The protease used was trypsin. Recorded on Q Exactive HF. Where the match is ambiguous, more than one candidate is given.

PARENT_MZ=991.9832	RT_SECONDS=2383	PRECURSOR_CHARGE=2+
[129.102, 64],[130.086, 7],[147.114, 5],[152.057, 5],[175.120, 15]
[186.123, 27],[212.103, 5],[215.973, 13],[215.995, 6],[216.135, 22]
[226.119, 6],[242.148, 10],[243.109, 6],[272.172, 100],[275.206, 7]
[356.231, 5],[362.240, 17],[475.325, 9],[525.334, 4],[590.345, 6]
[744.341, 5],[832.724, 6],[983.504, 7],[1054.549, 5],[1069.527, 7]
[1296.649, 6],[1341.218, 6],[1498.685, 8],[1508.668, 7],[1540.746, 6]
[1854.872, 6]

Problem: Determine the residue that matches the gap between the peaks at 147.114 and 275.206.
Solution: The match is lysine (K): gap 128.092, residue mass 128.095.

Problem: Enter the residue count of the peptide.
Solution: 19 residues.

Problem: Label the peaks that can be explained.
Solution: y1 = 147.11, y2 = 275.21, y3 = 362.24, y4 = 475.33, y5 = 590.35, y9 = 1054.55, y12 = 1296.65, b4 = 356.23, b8 = 744.34, b15 = 1508.67, y1-H2O = 129.10, y1-NH3 = 130.09

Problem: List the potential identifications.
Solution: IGKGSDEGNASTEFDISKK
Confidence: 99%

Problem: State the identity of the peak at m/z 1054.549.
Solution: The peak at m/z 1054.549 belongs to y9, i.e. the last 9 residues (STEFDISKK), charge 1+.

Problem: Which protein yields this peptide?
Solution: Large ribosomal subunit protein uL3 (Aud_001145, A0A8E0QIC1, Aspergillus udagawae), residues 333 to 351 (not unique: other genes encoding it, 6).

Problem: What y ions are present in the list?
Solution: y1, y2, y3, y4, y5, y9 and y12.